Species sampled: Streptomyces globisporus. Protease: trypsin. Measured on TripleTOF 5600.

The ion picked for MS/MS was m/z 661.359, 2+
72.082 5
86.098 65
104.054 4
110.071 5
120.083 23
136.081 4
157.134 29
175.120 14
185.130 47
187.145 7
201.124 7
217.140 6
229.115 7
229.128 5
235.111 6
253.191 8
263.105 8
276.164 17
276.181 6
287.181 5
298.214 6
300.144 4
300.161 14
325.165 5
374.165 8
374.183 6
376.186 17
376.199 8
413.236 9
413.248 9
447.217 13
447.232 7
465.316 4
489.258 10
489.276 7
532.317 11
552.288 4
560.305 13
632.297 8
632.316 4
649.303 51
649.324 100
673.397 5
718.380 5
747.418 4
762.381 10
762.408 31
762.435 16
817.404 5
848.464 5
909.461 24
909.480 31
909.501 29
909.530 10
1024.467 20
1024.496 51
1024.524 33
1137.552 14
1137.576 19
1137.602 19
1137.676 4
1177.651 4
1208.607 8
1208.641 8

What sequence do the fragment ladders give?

Precursor (2+) at m/z 661.359: neutral mass 1320.703 Da.

The y ions, taken from the C-terminus, build up from water plus a proton (19.018):
y1 175.120: +156.102 = R
y2 276.164: +101.044 = T
y4 552.288: +276.124 = tentatively E + F, order unknown
y5 649.324: +97.036 = P
y6 762.408: +113.084 = L/I
y7 909.480: +147.072 = F
y8 1024.496: +115.016 = D
Remainder from the last y ion to MH+: 297.21 = unidentified residues

b series, reading in from the N-terminus, initial value a proton (1.007):
b2 185.130: +184.123 = tentatively A + L/I, order unknown
b3 298.214: +113.084 = L/I
b4 413.236: +115.022 = D
b5 560.305: +147.069 = F
b6 673.397: +113.092 = L/I

So far the sequence reads (184.123 Da)LDFLP(276.124 Da)TR, with masses in place of the unread parts. Mass does not tell L from I, so L stands for either.

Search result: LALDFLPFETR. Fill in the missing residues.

LA accounts for the 184.123 gap (calc. 184.121).
FE accounts for the 276.124 gap (calc. 276.111).
Peptide mass: 1320.708 Da (calculated).

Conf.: very high, 99%
Peaks accounted for: Imm-L/I = 86.098, Imm-F = 120.083, a(2) = 157.134, y(1) = 175.120, b(2) = 185.130, y(2) = 276.164, b(3) = 298.214, y(5)^2+ = 325.165, internal-LDF = 376.186, b(4) = 413.236, y(4) = 552.288, b(5) = 560.305, y(5)-NH3 = 632.297, y(5) = 649.324, b(6) = 673.397, y(6) = 762.408, y(7) = 909.480, y(8) = 1024.496, y(9) = 1137.602, y(10) = 1208.641